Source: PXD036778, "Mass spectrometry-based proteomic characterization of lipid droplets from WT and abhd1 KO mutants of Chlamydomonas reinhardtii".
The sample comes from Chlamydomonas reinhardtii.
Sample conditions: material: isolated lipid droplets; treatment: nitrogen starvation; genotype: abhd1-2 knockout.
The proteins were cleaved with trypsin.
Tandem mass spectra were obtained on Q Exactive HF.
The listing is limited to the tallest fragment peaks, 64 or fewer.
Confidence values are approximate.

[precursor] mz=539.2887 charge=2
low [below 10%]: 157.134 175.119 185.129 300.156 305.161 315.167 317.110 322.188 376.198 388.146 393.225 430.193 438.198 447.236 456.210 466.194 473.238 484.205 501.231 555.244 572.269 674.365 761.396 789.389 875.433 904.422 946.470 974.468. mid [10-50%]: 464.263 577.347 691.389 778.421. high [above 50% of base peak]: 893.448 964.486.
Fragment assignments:
y(1)+	175.119
y(2)+	322.188
y(3)+	393.225
y(4)+	464.263
y(5)+	577.347
y(6)+	691.389
y(7)+	778.421
y(8)+	893.448
y(9)+	964.486
b(2)+	185.129
b(3)+	300.156
b(5)+	501.231
y(2)-NH3+	305.161
y(3)-NH3+	376.198
y(6)-NH3+	674.365
y(7)-NH3+	761.396
y(8)-H2O+	875.433
y(9)-H2O+	946.470
b(5)-NH3+	484.205
a(2)+	157.134
a(5)+	473.238
internal SNI	315.167
internal DSN	317.110
internal ADSN	388.146
internal DSNI	430.193
First choice: LADSNIAAFR
Chance of being right: 0.99
Other contenders: none in contention
Chemical formula: C47H76N14O15 | Monoisotopic mass: 1076.5615 Da | Precursor error: +1.3 ppm | Intensity explained: 96% | Protein: Uncharacterized protein (CHLRE_09g405500v5, A0A2K3DF70) | Location: 98-107 | Protein's organism: Chlamydomonas reinhardtii | Measured neutral mass: 1076.563 Da | Residues the ladder does not order: none